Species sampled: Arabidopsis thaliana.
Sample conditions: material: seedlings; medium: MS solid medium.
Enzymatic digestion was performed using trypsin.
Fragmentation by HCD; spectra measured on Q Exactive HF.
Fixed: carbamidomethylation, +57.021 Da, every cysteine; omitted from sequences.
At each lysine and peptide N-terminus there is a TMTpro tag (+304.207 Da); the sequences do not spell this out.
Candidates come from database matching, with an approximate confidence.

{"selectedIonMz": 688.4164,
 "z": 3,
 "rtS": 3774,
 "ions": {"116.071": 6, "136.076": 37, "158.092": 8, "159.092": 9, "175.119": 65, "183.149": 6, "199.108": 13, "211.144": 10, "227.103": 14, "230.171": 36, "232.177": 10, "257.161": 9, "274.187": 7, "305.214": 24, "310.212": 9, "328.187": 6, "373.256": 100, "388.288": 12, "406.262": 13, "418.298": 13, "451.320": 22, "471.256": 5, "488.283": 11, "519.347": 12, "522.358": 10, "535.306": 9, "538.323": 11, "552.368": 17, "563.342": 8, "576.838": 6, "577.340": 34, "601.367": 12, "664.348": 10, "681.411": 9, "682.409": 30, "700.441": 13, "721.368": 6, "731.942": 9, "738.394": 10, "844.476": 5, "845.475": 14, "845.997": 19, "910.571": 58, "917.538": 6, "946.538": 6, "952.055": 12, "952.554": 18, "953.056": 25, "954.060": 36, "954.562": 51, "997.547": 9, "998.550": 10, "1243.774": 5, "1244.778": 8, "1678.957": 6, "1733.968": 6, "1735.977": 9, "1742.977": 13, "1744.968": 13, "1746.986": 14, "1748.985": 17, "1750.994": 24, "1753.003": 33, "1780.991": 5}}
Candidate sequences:
- TEEGKPLVLDVVR (0.99)
Mods: only the fixed ones
Formula: C80[13C]14H161N19[15N]4O27
Calculated monoisotopic mass: 2062.2283 Da
Error: -0.5 ppm
Share of listed intensity explained: 44%
Backbone bonds with an ion: 11 of 12
Peak annotations:
158.092,y1-NH3+
175.119,y1+
257.161,y2-NH3+
274.187,y2+
305.214,tag ion
310.212,int PLV
328.187,int VLD
373.256,y3+
406.262,b1+
471.256,y4-NH3+
488.283,y4+
535.306,b2+
538.323,int PLVLD
577.340,b5++
601.367,y5+
664.348,b3+
682.409,b7++
700.441,y6+
721.368,b4+
731.942,b8++
845.997,b10++
910.571,y8+